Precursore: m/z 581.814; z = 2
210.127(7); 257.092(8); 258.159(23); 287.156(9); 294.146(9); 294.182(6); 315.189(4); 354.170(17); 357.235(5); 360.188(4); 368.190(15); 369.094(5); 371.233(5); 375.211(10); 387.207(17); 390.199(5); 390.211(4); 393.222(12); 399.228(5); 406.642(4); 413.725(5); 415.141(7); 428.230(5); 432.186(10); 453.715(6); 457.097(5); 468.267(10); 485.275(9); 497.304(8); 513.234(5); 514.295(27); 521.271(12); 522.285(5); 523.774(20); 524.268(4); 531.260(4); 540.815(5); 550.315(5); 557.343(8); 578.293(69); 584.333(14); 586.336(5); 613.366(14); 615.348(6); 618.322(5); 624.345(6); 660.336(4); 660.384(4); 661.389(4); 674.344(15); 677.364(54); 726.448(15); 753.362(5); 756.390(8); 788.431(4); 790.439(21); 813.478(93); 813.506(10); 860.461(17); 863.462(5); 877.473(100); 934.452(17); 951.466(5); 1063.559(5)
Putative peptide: VWSLVGQVM[Oxidation]K
Confidence: 99%
Other candidates: nothing close
Modifications: oxidation on M9
Formula: C53H87N13O14S
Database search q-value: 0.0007
From protein: Transducin-like enhancer protein 6 (TLE6, A0AAA9ST08)
Residues: 343-352
Ion assignments: a2 (258.159), y2 (294.146), y7-NH3++ (387.207), y3 (393.222), int(GQVM[Oxidation]) (432.186), b4-H2O (468.267), y5-CH4SO (514.295), y4 (521.271), y9-NH3++ (523.774), y5 (578.293), y6-CH4SO (613.366), b6-H2O (624.345), y6-NH3 (660.336), y6 (677.364), y7-CH4SO (726.448), y7 (790.439), y8-CH4SO (813.478), y8-NH3 (860.461), y8 (877.473), y9 (1063.559)

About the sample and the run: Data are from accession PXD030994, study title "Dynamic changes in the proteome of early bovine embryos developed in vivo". The sample under study is from Bos taurus. Recorded for this sample: strain: Holstein (donor dams); material: pooled embryos; setting: developed in vivo; time: 8-12 cell stage. Protease: trypsin. Run on timsTOF Pro.